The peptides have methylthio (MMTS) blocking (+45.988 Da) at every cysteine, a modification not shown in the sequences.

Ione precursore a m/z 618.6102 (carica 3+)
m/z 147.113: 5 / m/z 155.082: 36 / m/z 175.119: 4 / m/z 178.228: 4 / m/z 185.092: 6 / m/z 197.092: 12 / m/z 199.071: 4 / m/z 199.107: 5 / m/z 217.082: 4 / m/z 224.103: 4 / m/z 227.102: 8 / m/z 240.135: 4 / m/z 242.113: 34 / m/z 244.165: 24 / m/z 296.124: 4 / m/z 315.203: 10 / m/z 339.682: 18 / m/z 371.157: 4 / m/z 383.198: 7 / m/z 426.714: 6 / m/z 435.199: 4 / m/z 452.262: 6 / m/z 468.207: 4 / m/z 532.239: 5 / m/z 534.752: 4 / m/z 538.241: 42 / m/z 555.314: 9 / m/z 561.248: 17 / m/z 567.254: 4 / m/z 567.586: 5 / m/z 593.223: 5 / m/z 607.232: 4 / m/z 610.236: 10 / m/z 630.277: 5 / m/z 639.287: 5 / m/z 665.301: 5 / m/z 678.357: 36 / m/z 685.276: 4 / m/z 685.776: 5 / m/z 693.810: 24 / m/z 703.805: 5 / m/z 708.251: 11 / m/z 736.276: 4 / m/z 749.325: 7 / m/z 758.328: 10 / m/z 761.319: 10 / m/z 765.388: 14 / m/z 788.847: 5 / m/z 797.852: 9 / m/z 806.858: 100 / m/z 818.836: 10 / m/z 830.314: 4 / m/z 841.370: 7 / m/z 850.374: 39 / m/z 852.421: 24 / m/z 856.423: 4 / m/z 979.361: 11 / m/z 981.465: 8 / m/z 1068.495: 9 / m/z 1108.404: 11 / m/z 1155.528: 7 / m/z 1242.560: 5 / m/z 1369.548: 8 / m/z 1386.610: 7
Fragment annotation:
y16++: 806.858
y16+++: 538.241
y17++: 850.374
y6+: 678.357
b2+: 155.082
b3+: 242.113
y14++: 693.810
y2+: 244.165
y8+: 852.421
y6++: 339.682
y7+: 765.388
y15++: 758.328
y3+: 315.203
y10+: 1068.495
y16-H2O++: 797.852
y9+: 981.465
int(PE): 227.102
y17-H2O++: 841.370
y15-H2O++: 749.325
y14+: 1386.610
y7++: 383.198
y11+: 1155.528
y8++: 426.714
y4+: 452.262
int(PS): 185.092
y13++: 665.301
y17+++ 13C: 567.586
int(PE-CO): 199.107
y1+: 147.113
y12+: 1242.560
y10++: 534.752
int(PEHA): 435.199
y17+++: 567.254
int(SPEG): 371.157
b5+: 468.207
b3-H2O+: 224.103
int(SE-H2O): 199.071
int(SE): 217.082
Sequence: GPSPEGSSSSESSPEHAPK
Confidence in the match: firm, 99%
Modified residues: none
Chemical formula: C75H116N22O33
Calculated mass: 1852.8075 Da
Backbone bonds with an ion: 16 of 18
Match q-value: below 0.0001
Measured neutral mass: 1852.809 Da
Stretches of unproven order: G1-P2, P14-E15

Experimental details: Species: Mus musculus. Experimental condition: strain: TSGFP trophoblast stem cell line; material: trophoblast stem cells; genotype: Tbl1x-3xFlag overexpression; treatment: PD0325901; dose: 3 µM; extract: anti-FLAG co-immunoprecipitation of nuclear extract, on-bead digest; method: Orbitrap Fusion Lumos. Digestion protease: trypsin. MS/MS fragmentation: HCD.